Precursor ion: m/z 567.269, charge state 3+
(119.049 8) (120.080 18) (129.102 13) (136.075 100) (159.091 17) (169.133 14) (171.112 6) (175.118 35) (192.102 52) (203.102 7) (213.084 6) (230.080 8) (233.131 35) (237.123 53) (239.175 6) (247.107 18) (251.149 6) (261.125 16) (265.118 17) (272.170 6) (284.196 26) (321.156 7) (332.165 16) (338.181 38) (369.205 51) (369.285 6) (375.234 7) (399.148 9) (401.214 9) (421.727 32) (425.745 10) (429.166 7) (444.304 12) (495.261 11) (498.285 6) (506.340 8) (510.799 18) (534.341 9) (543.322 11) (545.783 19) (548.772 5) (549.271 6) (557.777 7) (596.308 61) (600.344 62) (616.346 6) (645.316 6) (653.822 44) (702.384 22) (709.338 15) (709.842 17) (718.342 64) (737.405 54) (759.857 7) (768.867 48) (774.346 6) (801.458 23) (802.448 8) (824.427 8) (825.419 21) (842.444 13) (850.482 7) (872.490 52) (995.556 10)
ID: YTEDTTFPEGDLRR
P(correct): 99%
Alternatives: none
Mods: none | Formula: C73H110N20O27 | Calculated mass: 1698.7849 Da | Source protein: IolS (BATR1942_17900, A0ABM5M2W5) | Protein positions: 215-228 | Taxon: Bacillus atrophaeus
Annotation:
| m/z | ion |
|---|---|
| 136.075 | immonium Y |
| 718.342 | y12^2 |
| 596.308 | y10^2 |
| 237.123 | a2 |
| 768.867 | y13^2 |
| 653.822 | y11^2 |
| 175.118 | y1 |
| 421.727 | y7^2 |
| 825.419 | y7-17 |
| 545.783 | y9^2 |
| 120.080 | immonium F |
| 247.107 | b2-18 |
| 709.842 | y12-18^2 M+1 |
| 265.118 | b2 |
| 709.338 | y12-18^2 |
| 842.444 | y7 |
| 444.304 | y3 |
| 495.261 | y8^2 |
| 399.148 | int. PEGD |
| 759.857 | y13-18^2 |
| 203.102 | int. TT |
| 616.346 | y5 |

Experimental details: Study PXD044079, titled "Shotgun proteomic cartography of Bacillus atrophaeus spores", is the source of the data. Biological source: Bacillus atrophaeus ATCC 9372. Experimental condition: strain: ATCC 9372; material: spores; extract: SDS-PAGE single band, trypsin digest. Proteins were cut into peptides with trypsin. Acquired on Q Exactive HF.